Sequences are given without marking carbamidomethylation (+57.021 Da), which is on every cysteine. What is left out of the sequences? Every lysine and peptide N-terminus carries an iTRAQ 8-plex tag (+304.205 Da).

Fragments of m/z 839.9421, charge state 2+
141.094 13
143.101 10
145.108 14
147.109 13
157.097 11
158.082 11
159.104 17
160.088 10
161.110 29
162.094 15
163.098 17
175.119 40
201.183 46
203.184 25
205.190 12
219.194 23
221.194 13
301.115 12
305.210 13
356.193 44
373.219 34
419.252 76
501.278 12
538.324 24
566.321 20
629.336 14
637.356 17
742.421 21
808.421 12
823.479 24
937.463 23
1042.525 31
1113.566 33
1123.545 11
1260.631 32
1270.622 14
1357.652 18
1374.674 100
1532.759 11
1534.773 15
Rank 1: NFAGNEIQQPTR, confident
Modified residues: only the fixed ones
Molecular formula: C65[13C]7H115N22[15N]O23
Theoretical neutral mass: 1677.8741 Da
Precursor mass error: -2.7 ppm
Cleavages seen: 9 of 11
Protein match: Uncharacterized protein (PHATRDRAFT_45547, B7FY21)
Taxon: Phaeodactylum tricornutum
Order not fixed by the main ion series: G4-N5, P10-T11
Peak assignments: 175.119 (y1) | 301.115 (internal GNE) | 305.210 (whole tag) | 356.193 (y3-NH3) | 373.219 (y3) | 419.252 (b1) | 501.278 (y4) | 538.324 (a2) | 566.321 (b2) | 629.336 (y5) | 637.356 (b3) | 742.421 (y6) | 808.421 (b5) | 937.463 (b6) | 1042.525 (y9) | 1113.566 (y10) | 1260.631 (y11)

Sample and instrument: Source organism: Phaeodactylum tricornutum. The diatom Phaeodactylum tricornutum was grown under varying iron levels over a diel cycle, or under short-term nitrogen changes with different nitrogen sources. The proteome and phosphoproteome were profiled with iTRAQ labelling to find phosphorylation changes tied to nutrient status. Proteins were digested with trypsin. Run on LTQ Orbitrap Velos.